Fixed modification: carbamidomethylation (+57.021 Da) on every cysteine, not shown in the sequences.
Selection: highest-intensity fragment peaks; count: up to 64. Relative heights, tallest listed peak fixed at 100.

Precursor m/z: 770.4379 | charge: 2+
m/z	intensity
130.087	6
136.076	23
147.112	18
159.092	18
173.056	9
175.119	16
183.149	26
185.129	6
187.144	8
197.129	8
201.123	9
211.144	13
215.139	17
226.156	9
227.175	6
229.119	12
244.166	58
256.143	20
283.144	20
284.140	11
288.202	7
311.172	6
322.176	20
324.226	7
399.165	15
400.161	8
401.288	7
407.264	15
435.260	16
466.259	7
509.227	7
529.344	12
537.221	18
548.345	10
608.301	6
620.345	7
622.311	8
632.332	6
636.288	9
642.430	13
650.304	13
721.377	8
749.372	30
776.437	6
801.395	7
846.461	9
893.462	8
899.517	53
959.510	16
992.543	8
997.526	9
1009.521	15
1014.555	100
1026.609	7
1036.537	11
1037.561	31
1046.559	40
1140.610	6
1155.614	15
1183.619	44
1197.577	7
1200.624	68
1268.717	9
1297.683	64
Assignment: (pyro)-QIPIIVHDFHIPK
Estimated probability: 99%
Modified residues: cyclisation to pyroglutamate on the N-terminus | Chemical formula: C75H114N18O17 | Calculated mass: 1538.8609 Da | Precursor mass error: +0.2 ppm | Cleavages seen: 8 of 12 | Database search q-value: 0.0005
Assigned peaks: 130.09: y(1)-NH3+ | 147.11: y(1)+ | 197.13: a(2)+ | 226.16: y(2)-H2O+ | 244.17: y(2)+ | 322.18: b(3)+ | 324.23: int. IPI | 400.16: int. HDF | 407.26: a(4)+ | 435.26: b(4)+ | 537.22: int. HDFH | 548.35: b(5)+ | 893.46: y(7)+ | 992.54: y(8)+ | 1046.56: b(9)+ | 1183.62: b(10)+
Probable co-eluting peptide: ELPWDEQLQIIR [z=2] - 175.12: y(1)+ | 288.20: y(2)+ | 401.29: y(3)+ | 529.34: y(4)+ | 642.43: y(5)+ | 1014.56: y(8)+ | 1297.68: y(10)+

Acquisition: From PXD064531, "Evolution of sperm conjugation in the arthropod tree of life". The protease here was trypsin. Tandem mass spectra were obtained on Orbitrap Fusion Lumos.